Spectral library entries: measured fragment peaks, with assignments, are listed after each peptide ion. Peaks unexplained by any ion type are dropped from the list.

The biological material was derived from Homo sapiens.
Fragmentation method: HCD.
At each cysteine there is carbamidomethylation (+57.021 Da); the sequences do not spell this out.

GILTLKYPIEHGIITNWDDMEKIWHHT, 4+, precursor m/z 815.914
239.114; 528 [y2-18] | 242.186; 163 [int(LK)] | 257.124; 1000 [y2] | 284.197; 427 [b3] | 367.235; 588 [b4-18]
385.244; 546 [b4] | 394.183; 304 [y3] | 480.317; 348 [b5-18] | 498.326; 170 [b5] | 506.296; 171 [int(TLKY)]
541.265; 317 [y8^2] | 580.262; 382 [y4] | 598.781; 316 [y9^2] | 693.346; 374 [y5] | 745.122; 201 [y24^4]
773.388; 175 [y25^4] | 773.642; 343 [y25^4 13C] | 774.956; 300 [b14^2] | 789.489; 296 [b7] | 811.419; 475 [precursor-18^4]
811.664; 858 [precursor-17^4] | 811.916; 564 [precursor-17^4 13C] | 821.437; 343 [y6] | 824.730; 342 [y20^3] | 879.085; 410 [y21^3]
882.517; 345 [b16^2] | 921.788; 385 [y22^3] | 950.486; 317 [y7] | 959.486; 221 [y23^3] | 1002.188; 380 [b25^3]
1033.069; 210 [b18^2] | 1090.573; 419 [b19^2] | 1128.656; 188 [b10] | 1196.558; 248 [y9] | 1236.601; 285 [y20^2]
How sure: almost certain, 99%

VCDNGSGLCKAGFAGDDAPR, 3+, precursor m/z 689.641
120.080; 749 [imm F] | 133.042; 561 [imm C(cam)] | 169.097; 94 [int(AP)] | 175.118; 124 [y1] | 232.110; 128 [a2]
255.144; 218 [y2-17] | 260.104; 574 [b2] | 272.170; 98 [y2] | 276.063; 402 [int(CD)] | 284.123; 93 [int(DAP)]
289.132; 277 [int(CK)] | 343.206; 879 [y3] | 375.132; 103 [b3] | 390.106; 76 [int(CDN)] | 458.231; 549 [y4]
552.773; 194 [y11^2] | 630.282; 503 [y6] | 632.787; 210 [y12^2] | 701.315; 706 [y7] | 717.840; 226 [y14^2]
761.360; 317 [y15^2] | 789.867; 335 [y16^2] | 838.384; 112 [y17-17^2] | 846.883; 407 [y17^2] | 848.384; 286 [y8]
895.888; 78 [y18-17^2] | 904.399; 843 [y18^2] | 905.406; 1000 [y9] | 975.908; 105 [y19-17^2] | 976.444; 828 [y10]
984.412; 448 [y19^2] | 1104.539; 315 [y11] | 1264.557; 256 [y12]
How sure: almost certain, 99%

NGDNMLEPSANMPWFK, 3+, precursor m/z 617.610
129.102; 531 [y1-18] | 130.086; 187 [y1-17] | 147.113; 277 [y1] | 159.091; 152 [imm W] | 287.097; 110 [b3]
294.181; 248 [y2] | 370.171; 120 [int(PSAN)] | 401.142; 144 [b4] | 431.207; 95 [int(PWF)] | 480.258; 105 [y3]
515.156; 186 [b5-17] | 532.181; 358 [b5] | 539.261; 221 [y9^2] | 577.314; 1000 [y4] | 628.237; 126 [b6-17]
708.356; 216 [y5] | 774.302; 135 [b7] | 822.401; 250 [y6] | 893.430; 350 [y7] | 980.466; 444 [y8]
1059.508; 107 [y9-18] | 1077.518; 549 [y9]
How sure: almost certain, 99%